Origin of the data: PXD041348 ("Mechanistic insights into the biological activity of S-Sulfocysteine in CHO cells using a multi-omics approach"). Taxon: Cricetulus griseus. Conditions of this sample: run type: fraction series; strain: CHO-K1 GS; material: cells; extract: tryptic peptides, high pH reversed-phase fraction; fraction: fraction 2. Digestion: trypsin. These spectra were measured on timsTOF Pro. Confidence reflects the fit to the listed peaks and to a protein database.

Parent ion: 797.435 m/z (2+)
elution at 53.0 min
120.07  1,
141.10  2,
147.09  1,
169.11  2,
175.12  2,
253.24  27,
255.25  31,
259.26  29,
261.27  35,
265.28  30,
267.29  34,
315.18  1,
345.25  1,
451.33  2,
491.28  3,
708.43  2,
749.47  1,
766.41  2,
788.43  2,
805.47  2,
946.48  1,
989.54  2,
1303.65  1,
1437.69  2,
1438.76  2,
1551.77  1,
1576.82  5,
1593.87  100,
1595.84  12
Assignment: [TMTpro]-GEGGPSPAGEK[TMTpro] (90%)
Mods: a TMTpro tag on the N-terminus and a TMTpro tag on K11 | Chemical formula: C56[13C]14H114N14[15N]4O23 | Theoretical neutral mass: 1592.8655 Da | Order not shown by the fragments: G1-E2, P5-S6, A8-K11
Ions assigned: b2 (491.28); y4 (708.43); p-H2O++ (788.43); y5 (805.47); y7 (989.54); p (1593.87)